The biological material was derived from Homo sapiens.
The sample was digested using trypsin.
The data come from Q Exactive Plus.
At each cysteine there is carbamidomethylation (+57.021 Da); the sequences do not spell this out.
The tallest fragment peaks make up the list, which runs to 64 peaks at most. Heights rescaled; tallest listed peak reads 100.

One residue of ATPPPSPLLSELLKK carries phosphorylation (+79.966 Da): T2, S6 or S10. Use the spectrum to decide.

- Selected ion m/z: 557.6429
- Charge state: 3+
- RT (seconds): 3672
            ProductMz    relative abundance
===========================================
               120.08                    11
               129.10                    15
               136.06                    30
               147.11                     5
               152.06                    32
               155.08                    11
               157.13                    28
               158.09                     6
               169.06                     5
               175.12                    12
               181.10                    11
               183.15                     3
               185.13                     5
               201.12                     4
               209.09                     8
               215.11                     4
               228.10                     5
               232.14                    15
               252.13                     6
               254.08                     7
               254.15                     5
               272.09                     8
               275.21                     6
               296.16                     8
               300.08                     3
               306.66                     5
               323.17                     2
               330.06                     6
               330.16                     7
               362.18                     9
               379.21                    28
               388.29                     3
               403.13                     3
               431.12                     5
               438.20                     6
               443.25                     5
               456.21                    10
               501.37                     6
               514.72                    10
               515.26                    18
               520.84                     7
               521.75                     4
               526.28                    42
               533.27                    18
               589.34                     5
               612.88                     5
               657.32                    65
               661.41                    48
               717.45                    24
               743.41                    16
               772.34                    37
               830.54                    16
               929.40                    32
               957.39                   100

The modification sits at T2, so the peptide is AT(ph)PPPSPLLSELLKK. The fragment evidence, y11++ at 612.88 and y12++ at 661.41, agrees with T2 but not with S6. y12++ at 661.41, y6 at 717.45 and y7 at 830.54: consistent with T2, not with S10.

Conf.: 0.99
What each peak is: 661.41 y12++; 717.45 y6; 533.27 b6-H3PO4; 830.54 y7; 743.41 b8-H3PO4; 129.10 y1-H2O; 155.08 b2-H3PO4; 520.84 y9++; 330.16 LSE internal; 501.37 y4; 275.21 y2; 252.13 b3-H3PO4; 147.11 y1; 612.88 y11++; 589.34 PPPSPL internal; 443.25 LLSE internal; 388.29 y3